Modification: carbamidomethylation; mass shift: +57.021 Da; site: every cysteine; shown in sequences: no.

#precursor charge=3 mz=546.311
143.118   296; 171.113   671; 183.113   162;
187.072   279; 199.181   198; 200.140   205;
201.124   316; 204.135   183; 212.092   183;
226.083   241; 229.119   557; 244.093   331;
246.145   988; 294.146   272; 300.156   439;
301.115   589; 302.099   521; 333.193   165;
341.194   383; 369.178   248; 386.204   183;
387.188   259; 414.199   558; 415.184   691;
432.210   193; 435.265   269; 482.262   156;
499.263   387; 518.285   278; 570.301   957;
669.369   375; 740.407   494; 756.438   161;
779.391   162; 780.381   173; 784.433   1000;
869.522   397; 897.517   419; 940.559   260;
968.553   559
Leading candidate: LLNRETGIAVAGTHGK (90%)
Mods: none
Formula: C70H121N23O22
Share of listed intensity explained: 38%
Protein's organism: Fusobacterium nucleatum
Measured neutral mass: 1635.911 Da
Fragment matches: a2 = 199.181, y2 = 204.135, y3 = 341.194, y5 = 499.263, y6 = 570.301, y7 = 669.369, y8 = 740.407, a7 = 756.438, b7 = 784.433, a8 = 869.522, b8 = 897.517, a9 = 940.559, b9 = 968.553

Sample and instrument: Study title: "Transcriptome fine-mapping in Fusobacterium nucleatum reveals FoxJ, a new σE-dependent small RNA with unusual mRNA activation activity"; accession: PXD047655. Sample origin: Fusobacterium nucleatum subsp. nucleatum ATCC 23726. Experimental condition: strain: ATCC 23726; material: cells; genome: NZ_CP028109.1. Digestion enzyme: trypsin. These are HCD spectra acquired on Orbitrap Fusion.